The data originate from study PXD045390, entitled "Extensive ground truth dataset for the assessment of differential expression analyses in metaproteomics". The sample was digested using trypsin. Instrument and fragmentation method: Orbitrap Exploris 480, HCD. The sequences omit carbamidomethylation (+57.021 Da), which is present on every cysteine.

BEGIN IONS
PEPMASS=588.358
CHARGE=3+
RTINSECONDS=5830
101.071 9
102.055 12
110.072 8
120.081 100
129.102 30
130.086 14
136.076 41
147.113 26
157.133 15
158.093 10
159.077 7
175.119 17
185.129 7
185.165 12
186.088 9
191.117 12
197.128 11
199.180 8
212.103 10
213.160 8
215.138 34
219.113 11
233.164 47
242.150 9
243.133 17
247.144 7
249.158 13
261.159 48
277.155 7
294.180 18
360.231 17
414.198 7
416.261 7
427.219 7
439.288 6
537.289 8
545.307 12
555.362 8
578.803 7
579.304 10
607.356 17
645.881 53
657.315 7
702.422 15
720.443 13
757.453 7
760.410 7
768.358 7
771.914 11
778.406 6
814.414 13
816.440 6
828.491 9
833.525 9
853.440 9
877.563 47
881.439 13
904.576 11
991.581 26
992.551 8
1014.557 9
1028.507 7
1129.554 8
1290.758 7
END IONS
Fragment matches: 175.119 [y1 +R] | 555.362 [y5] | 877.563 [y8 +PPK] | 439.288 [y8 2+] | 1290.758 [y12] | 645.881 [y12 2+] | 702.422 [y13 2+ +L] | 261.159 [b2 +LF] | 360.231 [b3 +V] | 158.093 [y1-NH3] | 233.164 [a2] | 414.198 [PNTT internal] | 120.081 [imm(F)]
Match: LFVLPNTTPPKPGLLR
Est. probability: 90%
PTMs: none
Theoretical neutral mass: 1762.0505 Da
Share of listed intensity explained: 38%
Bonds covered: 6 of 15
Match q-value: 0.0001
Observed mass: 1762.052 Da
Residues whose order the peaks leave open: L1-F2, P5-T8, P9-K11, P12-L15